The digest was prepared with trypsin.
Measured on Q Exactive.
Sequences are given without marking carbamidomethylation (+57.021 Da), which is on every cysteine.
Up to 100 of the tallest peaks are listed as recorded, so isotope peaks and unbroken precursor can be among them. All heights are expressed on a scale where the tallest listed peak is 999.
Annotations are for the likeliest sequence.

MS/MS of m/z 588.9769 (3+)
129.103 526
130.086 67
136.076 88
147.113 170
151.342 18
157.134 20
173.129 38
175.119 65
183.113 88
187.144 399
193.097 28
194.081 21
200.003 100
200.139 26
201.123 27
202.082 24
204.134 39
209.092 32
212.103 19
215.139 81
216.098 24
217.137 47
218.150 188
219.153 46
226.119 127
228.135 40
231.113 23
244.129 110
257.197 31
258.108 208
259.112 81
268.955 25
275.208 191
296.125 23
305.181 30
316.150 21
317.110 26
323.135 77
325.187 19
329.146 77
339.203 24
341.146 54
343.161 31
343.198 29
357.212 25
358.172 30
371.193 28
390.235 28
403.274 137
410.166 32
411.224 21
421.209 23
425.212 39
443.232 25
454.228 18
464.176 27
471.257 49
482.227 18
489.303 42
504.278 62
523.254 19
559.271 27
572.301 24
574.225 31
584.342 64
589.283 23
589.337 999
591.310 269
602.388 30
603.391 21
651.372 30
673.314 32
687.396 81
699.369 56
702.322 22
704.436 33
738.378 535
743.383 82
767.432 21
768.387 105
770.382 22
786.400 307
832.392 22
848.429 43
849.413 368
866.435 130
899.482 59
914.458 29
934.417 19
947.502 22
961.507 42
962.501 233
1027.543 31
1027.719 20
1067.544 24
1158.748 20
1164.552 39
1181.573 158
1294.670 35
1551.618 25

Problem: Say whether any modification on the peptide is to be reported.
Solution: No, there is none to report.

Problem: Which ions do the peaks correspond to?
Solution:
129.103: y1-H2O
130.086: y1-NH3
147.113: y1
173.129: internal SL-CO
183.113: internal SL-H2O
200.139: a2
201.123: internal SL
202.082: internal SN
228.135: b2
244.129: y4-NH3^2
257.197: y2-H2O
275.208: y2
316.150: internal IDS
317.110: internal SND
343.161: b3
357.212: internal DKI
358.172: internal NDK
390.235: y3
425.212: y7-NH3^2
454.228: b4-NH3
464.176: internal FSND
471.257: b4
504.278: y4
584.342: b5
591.310: y5
699.369: b6
738.378: y6
768.387: b7-H2O
786.400: b7
848.429: y7-H2O
849.413: y7-NH3
866.435: y7
899.482: b8
961.507: y8-H2O
962.501: y8-NH3
1027.543: b9
1164.552: y10-NH3
1181.573: y10
1294.670: y11

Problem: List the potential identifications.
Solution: LNDKIDSLQFSNDKK
Confidence: confident, 99%
Runners-up: none in contention